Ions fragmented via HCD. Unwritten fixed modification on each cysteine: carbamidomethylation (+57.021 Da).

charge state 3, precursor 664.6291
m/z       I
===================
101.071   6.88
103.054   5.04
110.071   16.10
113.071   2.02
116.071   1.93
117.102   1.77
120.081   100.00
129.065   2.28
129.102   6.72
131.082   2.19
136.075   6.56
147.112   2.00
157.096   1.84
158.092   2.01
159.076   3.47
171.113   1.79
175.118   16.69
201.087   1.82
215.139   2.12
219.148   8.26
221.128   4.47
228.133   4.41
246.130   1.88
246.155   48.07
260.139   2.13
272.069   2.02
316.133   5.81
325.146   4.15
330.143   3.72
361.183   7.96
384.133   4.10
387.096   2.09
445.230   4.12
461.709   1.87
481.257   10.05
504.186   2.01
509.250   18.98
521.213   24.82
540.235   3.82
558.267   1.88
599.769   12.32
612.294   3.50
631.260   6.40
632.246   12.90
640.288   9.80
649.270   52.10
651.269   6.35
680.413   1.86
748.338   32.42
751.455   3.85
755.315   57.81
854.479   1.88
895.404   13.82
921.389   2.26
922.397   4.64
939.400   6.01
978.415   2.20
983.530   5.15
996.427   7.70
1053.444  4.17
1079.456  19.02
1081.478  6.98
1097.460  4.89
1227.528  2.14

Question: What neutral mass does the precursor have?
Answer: From (m/z − 1.00728) × 3 we get 1990.865 Da.

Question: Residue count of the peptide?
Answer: 17 residues in total.

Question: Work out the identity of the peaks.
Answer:
Imm-Q: 101.071
Imm-H: 110.071
Imm-F: 120.081
internal-GT-CO: 131.082
y1-NH3: 158.092
internal-GT: 159.076
y1: 175.118
internal-VQ: 228.133
y2: 246.155
y5-H2O²⁺: 316.133
y3: 361.183
internal-HMD: 384.133
a4: 481.257
y4-NH3: 504.186
b4: 509.250
y4: 521.213
b10-H2O²⁺: 540.235
a5: 612.294
y5-H2O: 631.260
y5-NH3: 632.246
b5: 640.288
y5: 649.270
y6: 748.338
b6: 755.315
y7: 895.404
b8-H2O: 921.389
b8: 939.400
b9-H2O: 978.415
b9: 996.427
b10-H2O: 1079.456
b10: 1097.460

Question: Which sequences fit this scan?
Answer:
  (pyro)-QLFHMDPSGTFVQCDAR: 99%

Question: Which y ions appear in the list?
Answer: y1, y2, y3, y4, y5, y6 and y7.

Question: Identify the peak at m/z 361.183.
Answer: Peak m/z 361.183 -> y3: the last 3 residues (DAR), charge 1+.